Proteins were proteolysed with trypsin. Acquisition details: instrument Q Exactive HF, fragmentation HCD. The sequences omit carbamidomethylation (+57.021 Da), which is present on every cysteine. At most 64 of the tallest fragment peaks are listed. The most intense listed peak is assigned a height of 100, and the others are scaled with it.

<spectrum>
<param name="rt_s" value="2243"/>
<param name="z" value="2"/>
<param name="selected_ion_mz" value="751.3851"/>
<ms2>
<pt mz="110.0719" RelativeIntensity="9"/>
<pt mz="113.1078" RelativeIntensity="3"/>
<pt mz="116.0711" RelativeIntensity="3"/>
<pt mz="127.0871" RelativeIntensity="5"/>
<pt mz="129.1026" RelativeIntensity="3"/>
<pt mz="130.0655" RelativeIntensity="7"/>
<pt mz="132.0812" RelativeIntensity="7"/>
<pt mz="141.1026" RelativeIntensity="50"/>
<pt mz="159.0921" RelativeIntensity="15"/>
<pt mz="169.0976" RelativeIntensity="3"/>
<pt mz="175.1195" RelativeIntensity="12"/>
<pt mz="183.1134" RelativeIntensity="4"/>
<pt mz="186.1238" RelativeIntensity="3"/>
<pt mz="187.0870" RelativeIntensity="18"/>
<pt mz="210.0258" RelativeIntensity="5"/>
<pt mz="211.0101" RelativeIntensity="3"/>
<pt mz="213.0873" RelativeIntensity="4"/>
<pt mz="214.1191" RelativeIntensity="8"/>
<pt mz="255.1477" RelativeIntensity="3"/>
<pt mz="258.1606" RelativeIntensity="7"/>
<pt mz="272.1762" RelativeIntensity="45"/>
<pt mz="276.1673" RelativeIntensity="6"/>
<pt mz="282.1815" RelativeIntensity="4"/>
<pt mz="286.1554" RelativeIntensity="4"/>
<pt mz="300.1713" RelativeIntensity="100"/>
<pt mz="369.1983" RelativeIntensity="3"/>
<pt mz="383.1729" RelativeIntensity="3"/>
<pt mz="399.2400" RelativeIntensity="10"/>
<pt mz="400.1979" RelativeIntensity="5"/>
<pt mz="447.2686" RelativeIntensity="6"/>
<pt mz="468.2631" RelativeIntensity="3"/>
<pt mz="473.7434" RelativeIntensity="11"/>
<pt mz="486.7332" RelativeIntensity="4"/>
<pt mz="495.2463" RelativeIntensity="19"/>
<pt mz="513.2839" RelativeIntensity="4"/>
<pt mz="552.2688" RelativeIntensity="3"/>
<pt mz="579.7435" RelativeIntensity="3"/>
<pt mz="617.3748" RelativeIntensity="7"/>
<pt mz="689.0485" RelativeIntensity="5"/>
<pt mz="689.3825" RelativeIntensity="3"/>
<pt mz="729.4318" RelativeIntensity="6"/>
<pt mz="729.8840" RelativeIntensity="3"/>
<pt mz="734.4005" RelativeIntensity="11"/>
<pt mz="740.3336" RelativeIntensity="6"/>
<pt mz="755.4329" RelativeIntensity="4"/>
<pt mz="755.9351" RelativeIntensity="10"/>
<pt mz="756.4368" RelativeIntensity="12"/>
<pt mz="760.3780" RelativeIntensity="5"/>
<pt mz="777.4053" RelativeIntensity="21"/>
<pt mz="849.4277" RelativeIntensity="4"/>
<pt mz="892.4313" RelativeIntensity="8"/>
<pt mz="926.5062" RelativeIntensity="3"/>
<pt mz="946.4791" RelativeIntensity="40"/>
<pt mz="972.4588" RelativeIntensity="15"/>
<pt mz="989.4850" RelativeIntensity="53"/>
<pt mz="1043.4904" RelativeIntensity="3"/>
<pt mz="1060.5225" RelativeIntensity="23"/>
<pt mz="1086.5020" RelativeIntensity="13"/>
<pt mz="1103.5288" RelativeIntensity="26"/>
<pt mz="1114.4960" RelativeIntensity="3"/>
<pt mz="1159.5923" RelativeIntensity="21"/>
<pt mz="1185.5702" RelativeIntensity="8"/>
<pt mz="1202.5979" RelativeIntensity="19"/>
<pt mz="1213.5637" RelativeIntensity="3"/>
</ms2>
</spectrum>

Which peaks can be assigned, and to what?
175.1195: y1 +R, 276.1673: y2 +T, 447.2686: y3 +K(carb), 617.3748: y5 +GL, 777.4053: y6 +C, 892.4313: y7 +D, 989.4850: y8 +P, 495.2463: y8^2+, 1103.5288: y9 +N, 552.2688: y9^2+, 1202.5979: y10 +V, 300.1713: b2 +LW, 399.2400: b3 +V, 513.2839: b4 +N, 760.3780: y6-NH3, 972.4588: y8-NH3, 486.7332: y8-NH3^2+, 1086.5020: y9-NH3, 1185.5702: y10-NH3, 272.1762: a2, 186.1238: int VN-CO, 213.0873: int PD, 214.1191: int VN, 258.1606: int WV-CO, 286.1554: int WV, 400.1979: int WVN, 159.0921: imm(W)

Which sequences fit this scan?
LWVNPDCGLK(carb)TR
Confidence in the match: probable, 90%

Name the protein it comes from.
5-methyltetrahydropteroyltriglutamate--homocysteine methyltransferase (metE, A0A0S4KPR4), residues 730 to 741.

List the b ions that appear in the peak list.
b2, b3 and b4.

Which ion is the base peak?
m/z 300.1713 is labelled b2, which refers to the first 2 residues (LW), charge 1+.

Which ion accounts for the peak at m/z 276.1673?
m/z 276.1673: y2, the last 2 residues (TR), charge 1+.